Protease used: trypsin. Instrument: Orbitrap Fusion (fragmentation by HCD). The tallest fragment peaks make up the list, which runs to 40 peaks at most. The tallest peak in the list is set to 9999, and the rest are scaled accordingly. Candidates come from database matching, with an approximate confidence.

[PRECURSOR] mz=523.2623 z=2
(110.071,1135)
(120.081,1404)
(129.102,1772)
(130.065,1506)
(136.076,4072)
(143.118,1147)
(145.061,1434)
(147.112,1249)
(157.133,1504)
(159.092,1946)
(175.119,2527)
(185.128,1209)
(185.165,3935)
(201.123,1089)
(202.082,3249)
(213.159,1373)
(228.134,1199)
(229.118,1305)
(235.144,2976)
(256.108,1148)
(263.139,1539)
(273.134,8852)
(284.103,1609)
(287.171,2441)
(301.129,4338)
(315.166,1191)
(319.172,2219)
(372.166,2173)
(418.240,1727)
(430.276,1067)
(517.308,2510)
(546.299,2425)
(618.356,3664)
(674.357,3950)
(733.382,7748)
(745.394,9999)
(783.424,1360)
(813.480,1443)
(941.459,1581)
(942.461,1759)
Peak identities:
mz,ion
145.06,internal-SG
159.09,W immonium
175.12,y1
228.13,internal-QV
273.13,a2
284.10,b2-NH3
301.13,b2
315.17,internal-QVS
319.17,y3
372.17,b3
418.24,y4
546.30,y5
674.36,y6
745.39,y7
Call: NWAQQVSGR (99%)
PTMs: none | Intensity explained: 45% | Bonds covered: 6 of 8 | Neutral mass: 1044.510 Da | Residues the ladder does not order: N1-W2, S7-G8